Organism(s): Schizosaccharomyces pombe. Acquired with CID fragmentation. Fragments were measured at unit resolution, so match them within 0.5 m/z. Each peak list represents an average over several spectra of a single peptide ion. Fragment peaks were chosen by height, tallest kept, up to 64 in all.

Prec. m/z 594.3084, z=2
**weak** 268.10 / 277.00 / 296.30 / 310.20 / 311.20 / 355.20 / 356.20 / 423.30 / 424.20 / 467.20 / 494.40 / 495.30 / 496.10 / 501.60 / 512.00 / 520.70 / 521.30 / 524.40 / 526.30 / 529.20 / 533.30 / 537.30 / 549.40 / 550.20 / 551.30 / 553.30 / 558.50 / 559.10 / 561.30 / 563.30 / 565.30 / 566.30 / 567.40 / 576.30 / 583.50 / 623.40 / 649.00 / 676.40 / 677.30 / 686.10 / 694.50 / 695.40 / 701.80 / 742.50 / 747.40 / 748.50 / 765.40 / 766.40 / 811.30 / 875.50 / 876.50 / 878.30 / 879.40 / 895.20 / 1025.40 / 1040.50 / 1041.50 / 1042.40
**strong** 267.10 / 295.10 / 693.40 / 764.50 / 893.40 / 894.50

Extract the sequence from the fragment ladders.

The precursor ion (m/z 594.3084, charge 2+) has a neutral mass of 1186.602 Da.

Reading from the C-terminal end, the y series starts at water plus a proton (19.018):
y2 310.20: +291.18 = a gap that could be K/Q + Y
y3 423.30: +113.10 = L/I
y4 494.40: +71.10 = A
y5 565.30: +70.90 = A
y6 693.40: +128.10 = K/Q
y7 764.50: +71.10 = A
y8 893.40: +128.90 = E
y9 1040.50: +147.10 = F
Beyond the last y ion, up to the whole peptide (MH+): 147.11 = F

b ladder from the N-terminus, baseline proton = 1.007:
b2 295.10: +294.09 = a gap that could be F + F, or F + M(+15.99), or M + Y, or M(+15.99) + M(+15.99)
b 623.40: +328.30 = a stretch that the mass alone does not identify
b 878.30: +254.90 = a gap that could be R + V
b 1041.50: +163.20 = Y
The whole peptide (MH+ - H2O) lies 128.10 above the last b ion, matching K/Q

So the match is FFEAQAALYK, and its mass works out to 1186.602 Da. Note that the steps do not separate L from I or K from Q.

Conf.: high, 99%
Matched peaks:
267.10 a2
295.10 b2
310.20 y2
423.30 y3
467.20 a4
494.40 y4
565.30 y5
566.30 y5 isotope
623.40 b5
693.40 y6
694.50 y6 isotope
764.50 y7
875.50 y8-H2O
878.30 b8
879.40 b8 isotope
893.40 y8
894.50 y8 isotope
1040.50 y9
1041.50 b9
1042.40 b9 isotope